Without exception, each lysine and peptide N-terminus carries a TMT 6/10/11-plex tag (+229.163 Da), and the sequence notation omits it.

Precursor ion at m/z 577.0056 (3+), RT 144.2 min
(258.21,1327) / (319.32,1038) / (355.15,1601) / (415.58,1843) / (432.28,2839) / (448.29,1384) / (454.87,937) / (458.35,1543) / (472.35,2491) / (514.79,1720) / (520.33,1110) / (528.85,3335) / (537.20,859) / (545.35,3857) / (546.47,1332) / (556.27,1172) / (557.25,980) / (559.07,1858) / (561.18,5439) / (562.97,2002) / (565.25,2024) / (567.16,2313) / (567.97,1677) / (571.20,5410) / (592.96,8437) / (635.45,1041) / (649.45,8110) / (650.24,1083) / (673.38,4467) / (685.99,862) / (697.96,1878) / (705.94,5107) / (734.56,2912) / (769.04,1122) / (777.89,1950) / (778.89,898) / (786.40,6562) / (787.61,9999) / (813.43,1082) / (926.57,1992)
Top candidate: ERPMSLLQLLGSR (confidence 99%)
Modifications: only the fixed ones
Molecular formula: C72[13C]4H134N21[15N]O21S
Error: +1.8 ppm
Intensity explained: 58%
Bonds covered: 9 of 12
Source protein: Solute carrier family 2, facilitated glucose transporter member 4 (Slc2a4, P14142)
Residues: 270-282
Species: Mus musculus
Observed mass: 1727.995 Da
Fragment matches:
m/z 592.96: b8++
m/z 649.45: b9++
m/z 786.40: y7
m/z 571.20: p-H2O+++
m/z 705.94: b10++
m/z 673.38: y6
m/z 545.35: y5
m/z 528.85: b7++
m/z 734.56: b11++
m/z 432.28: y4
m/z 472.35: b6++
m/z 777.89: b12++
m/z 546.47: y5 13C
m/z 258.21: b2++
m/z 769.04: b12-H2O++
m/z 813.43: b5-NH3
m/z 319.32: y3
m/z 685.99: y12++

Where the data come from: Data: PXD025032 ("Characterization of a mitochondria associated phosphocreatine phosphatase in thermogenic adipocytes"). This one is from Mus musculus. The study asks what enzyme drives futile creatine cycling in thermogenic fat cells. A purified mitochondrial fraction with phosphocreatine hydrolase activity was analysed by quantitative proteomics, identifying TNAP, and adipose tissue from mice with adipocyte TNAP depletion was compared with controls. Samples were TMTpro-multiplexed, so each run holds several conditions. The proteins underwent trypsin digestion. Spectra were acquired by CID fragmentation; the instrument was Orbitrap Fusion Lumos. Low-resolution MS/MS; allow 0.5 m/z on fragment masses.